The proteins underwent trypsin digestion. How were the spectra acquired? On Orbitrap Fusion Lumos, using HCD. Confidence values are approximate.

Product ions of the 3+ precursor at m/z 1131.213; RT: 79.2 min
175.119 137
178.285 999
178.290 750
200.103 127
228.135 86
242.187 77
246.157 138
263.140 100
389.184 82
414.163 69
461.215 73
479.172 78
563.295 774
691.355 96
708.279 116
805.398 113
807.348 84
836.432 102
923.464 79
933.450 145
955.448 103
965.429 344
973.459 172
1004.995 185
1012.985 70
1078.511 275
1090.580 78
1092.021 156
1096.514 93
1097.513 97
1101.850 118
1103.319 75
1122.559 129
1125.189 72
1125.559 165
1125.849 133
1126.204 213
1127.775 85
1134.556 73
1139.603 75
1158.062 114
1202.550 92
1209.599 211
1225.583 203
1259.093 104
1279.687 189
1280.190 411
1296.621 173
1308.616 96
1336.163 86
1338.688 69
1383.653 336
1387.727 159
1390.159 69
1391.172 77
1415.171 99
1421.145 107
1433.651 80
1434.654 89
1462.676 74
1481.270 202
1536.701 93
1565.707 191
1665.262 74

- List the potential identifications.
  AQFNPFDLYLGTSAGAQNLSAFIC[Carbamidomethyl]NQPGYAR (very strong, 99%)

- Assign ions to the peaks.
    175.119 y1
  200.103 b2
  246.157 y2
  389.184 internal PGYA
  461.215 b4
  563.295 y5
  691.355 y6
  805.398 y7
  933.450 b8
  965.429 y8
  1012.985 y19²⁺
  1078.511 y9
  1092.021 y21²⁺
  1096.514 b9
  1097.513 b9 M+1
  1209.599 b10
  1225.583 y10
  1296.621 y11
  1383.653 y12

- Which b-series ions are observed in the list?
  b2, b4, b8, b9 and b10.

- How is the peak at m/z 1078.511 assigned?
  m/z 1078.511 = y9; the last 9 residues (ICNQPGYAR), charge 1+.

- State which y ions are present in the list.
  y1, y2, y5, y6, y7, y8, y9, y10, y11, y12, y19 and y21.